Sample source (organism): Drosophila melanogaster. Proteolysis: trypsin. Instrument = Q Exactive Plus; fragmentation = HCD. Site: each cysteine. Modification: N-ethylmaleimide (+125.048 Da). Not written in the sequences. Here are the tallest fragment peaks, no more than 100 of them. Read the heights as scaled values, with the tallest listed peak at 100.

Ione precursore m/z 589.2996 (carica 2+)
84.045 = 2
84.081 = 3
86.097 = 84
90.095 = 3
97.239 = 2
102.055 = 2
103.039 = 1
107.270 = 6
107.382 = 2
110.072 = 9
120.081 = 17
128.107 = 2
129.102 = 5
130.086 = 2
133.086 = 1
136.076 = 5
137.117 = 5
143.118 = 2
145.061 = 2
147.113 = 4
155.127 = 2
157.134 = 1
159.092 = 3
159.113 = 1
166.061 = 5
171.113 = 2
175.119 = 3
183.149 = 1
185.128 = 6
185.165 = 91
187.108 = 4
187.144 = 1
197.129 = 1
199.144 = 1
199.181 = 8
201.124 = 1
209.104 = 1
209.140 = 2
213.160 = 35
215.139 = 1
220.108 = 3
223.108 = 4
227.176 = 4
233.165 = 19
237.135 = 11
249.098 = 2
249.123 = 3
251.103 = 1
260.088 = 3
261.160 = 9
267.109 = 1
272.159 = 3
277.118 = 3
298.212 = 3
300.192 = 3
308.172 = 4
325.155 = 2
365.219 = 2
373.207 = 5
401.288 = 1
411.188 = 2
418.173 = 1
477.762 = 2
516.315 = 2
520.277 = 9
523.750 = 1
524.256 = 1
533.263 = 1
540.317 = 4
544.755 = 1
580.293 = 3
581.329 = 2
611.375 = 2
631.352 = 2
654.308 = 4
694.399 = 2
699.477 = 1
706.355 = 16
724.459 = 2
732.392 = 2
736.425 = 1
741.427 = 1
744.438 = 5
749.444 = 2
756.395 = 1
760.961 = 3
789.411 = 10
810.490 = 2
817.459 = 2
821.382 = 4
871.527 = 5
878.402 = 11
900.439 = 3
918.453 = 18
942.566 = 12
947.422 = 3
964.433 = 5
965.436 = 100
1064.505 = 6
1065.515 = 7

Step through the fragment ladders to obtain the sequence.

The precursor's neutral mass is 1176.585 Da, given m/z 589.2996 and charge 2+.

Series: y; read from: C-terminus; start: water plus a proton (19.018):
y1 185.128: +166.110 = R(+10.01)
y2 272.159: +87.031 = S
y3 373.207: +101.048 = T
y4 520.277: +147.070 = F
y5 706.355: +186.078 = W
y6 821.382: +115.027 = D
y7 878.402: +57.020 = G
y8 965.436: +87.034 = S
y9 1064.505: +99.069 = V
Gap between the last y ion and the whole peptide (MH+): 113.09 = L/I

b ions read from the N-terminal end; the starting point is a proton (1.007):
b2 213.160: +212.153 = a gap (could be L/I + V, in either order)
b3 300.192: +87.032 = S

The matched peptide is LVSGDWFTSR(+10), calculated mass 1176.580 Da. The masses do not tell L from I, so that choice is not read from the ladders.

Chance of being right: 99%
Peak annotations:
86.097 immonium L/I
120.081 immonium F
145.061 internal SG
159.092 immonium W
159.113 internal VS-CO
185.128 y1+
185.165 a2+
187.108 internal VS
213.160 b2+
249.123 internal FT
260.088 internal SGD
272.159 y2+
300.192 b3+
373.207 y3+
520.277 y4+
523.750 y9-H2O++
524.256 y9-H2O++ 13C
580.293 prec-H2O++
706.355 y5+
821.382 y6+
878.402 y7+
947.422 y8-H2O+
965.436 y8+
1064.505 y9+
1065.515 y9+ 13C